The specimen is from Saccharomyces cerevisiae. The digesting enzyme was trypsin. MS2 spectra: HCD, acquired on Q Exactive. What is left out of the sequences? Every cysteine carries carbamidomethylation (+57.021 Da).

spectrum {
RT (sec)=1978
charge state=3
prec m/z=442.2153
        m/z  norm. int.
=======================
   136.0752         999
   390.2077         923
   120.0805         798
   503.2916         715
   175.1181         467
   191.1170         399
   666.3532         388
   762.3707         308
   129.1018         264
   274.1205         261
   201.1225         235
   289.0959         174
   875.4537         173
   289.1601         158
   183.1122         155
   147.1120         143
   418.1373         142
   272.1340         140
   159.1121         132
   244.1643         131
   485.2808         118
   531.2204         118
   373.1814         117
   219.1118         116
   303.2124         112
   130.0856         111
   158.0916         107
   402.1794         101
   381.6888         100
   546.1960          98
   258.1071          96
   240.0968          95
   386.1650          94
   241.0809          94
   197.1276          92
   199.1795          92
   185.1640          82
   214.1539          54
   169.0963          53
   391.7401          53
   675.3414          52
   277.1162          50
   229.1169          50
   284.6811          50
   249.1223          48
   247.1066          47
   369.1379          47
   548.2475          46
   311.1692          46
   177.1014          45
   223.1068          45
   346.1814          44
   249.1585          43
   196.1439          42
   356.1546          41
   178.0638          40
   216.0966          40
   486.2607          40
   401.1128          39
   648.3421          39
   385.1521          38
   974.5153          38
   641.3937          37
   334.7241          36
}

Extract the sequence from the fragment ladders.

The neutral mass of the precursor (m/z 442.2153, 3+) is 1323.624 Da.

y fragments, read from the C-terminus, starting with one water and one proton (19.018):
y1 175.1181: +156.1003 = R
y2 289.1601: +114.0420 = N
y3 390.2077: +101.0476 = T
y4 503.2916: +113.0839 = L/I
y5 666.3532: +163.0616 = Y
Gap between the last y ion and the whole peptide (MH+): 658.28 = a gap of unknown composition

b-ion ladder, read starting at the N-terminus, from a single proton (1.007):
b2 274.1205: +273.1132 = tentatively C(+57.02) + L/I, or S + W, order unknown
b3 402.1794: +128.0589 = Q
b4 531.2204: +129.0410 = E

From b 531.2204, y 666.3532 and the neutral mass: 128.07 = Q

That gives {273.1132}QEQYLTNR; these steps do not settle the rest. I and L are not distinguished.

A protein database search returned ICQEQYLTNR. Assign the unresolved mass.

273.1132 Da is IC[Carbamidomethyl], whose residues add up to 273.115.
Whole peptide: calculated 1323.624 Da, measured 1323.624.

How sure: 99%
Assigned peaks:
136.0752  Imm-Y
158.0916  y1-NH3
175.1181  y1
216.0966  int. TN
240.0968  int. QE-H2O
258.1071  int. QE
272.1340  y2-NH3
274.1205  b2
289.0959  int. CQ
289.1601  y2
373.1814  y3-NH3
385.1521  b3-NH3
386.1650  int. QEQ
390.2077  y3
402.1794  b3
418.1373  int. CQE
485.2808  y4-H2O
486.2607  y4-NH3
503.2916  y4
531.2204  b4
546.1960  int. CQEQ
648.3421  y5-H2O
666.3532  y5
Looks chimeric with: AFEVLSNEEKR, charge 3, m/z 441.23; its peaks: b2 219.1118, y2 303.2124, y5 675.3414, y6 762.3707, y7 875.4537, y8 974.5153